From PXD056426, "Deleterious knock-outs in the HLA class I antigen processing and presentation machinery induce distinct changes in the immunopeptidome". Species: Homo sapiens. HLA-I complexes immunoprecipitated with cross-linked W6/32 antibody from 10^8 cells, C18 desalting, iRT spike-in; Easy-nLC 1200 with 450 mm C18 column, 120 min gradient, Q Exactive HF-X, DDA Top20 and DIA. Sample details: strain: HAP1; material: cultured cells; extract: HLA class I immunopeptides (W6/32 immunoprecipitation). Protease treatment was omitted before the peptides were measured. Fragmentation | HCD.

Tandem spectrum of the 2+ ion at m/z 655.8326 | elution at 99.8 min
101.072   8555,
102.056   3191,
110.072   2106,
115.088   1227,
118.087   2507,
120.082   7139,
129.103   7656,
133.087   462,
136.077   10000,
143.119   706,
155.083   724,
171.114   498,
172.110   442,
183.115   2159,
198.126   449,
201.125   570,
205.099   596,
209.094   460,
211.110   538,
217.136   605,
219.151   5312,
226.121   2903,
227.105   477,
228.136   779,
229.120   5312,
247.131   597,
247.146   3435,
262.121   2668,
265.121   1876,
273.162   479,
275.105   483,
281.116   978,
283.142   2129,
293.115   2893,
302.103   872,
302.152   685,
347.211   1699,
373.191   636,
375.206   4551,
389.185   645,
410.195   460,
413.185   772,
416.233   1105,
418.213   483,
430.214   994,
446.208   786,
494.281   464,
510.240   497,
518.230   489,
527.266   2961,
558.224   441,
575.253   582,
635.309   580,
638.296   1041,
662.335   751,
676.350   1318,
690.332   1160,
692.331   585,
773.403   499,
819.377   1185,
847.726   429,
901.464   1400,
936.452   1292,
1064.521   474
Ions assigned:
| m/z | ion |
|---|---|
| 118.09 | y1 +V |
| 247.13 | y2 +E |
| 410.20 | y3 +Y |
| 635.31 | y5 +PQ |
| 692.33 | y6 +G |
| 936.45 | y8 +PF |
| 247.15 | b2 +FV |
| 375.21 | b3 +Q |
| 676.35 | b6 +PFG |
| 773.40 | b7 +P |
| 901.46 | b8 +Q |
| 1064.52 | b9 +Y |
| 229.12 | y2-H2O |
| 219.15 | a2 |
| 347.21 | a3 |
| 155.08 | internal GP |
| 198.13 | internal QP-CO |
| 205.10 | internal FG |
| 226.12 | internal QP |
| 228.14 | internal VQ |
| 265.12 | internal YE-CO |
| 275.11 | internal YE-H2O |
| 283.14 | internal GPQ |
| 293.12 | internal YE |
| 302.15 | internal PFG |
| 373.19 | internal QPF |
| 389.19 | internal PQY |
| 430.21 | internal QPFG |
| 446.21 | internal GPQY |
| 518.23 | internal PQYE |
| 527.27 | internal PFGPQ |
| 690.33 | internal PFGPQY |
| 101.07 | Q immonium |
| 102.06 | E immonium |
| 120.08 | F immonium |
| 136.08 | Y immonium |
Matches:
1. FVQPFGPQYEV, probability 99%
Theoretical neutral mass: 1309.6343 Da
Cleavages seen: 8 of 10
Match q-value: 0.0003
Protein match: Centrosomal protein of 192 kDa (CEP192, Q8TEP8)
Taxon: Homo sapiens
Neutral mass: 1309.651 Da
Order taken from the database: F1-V2, P4-F5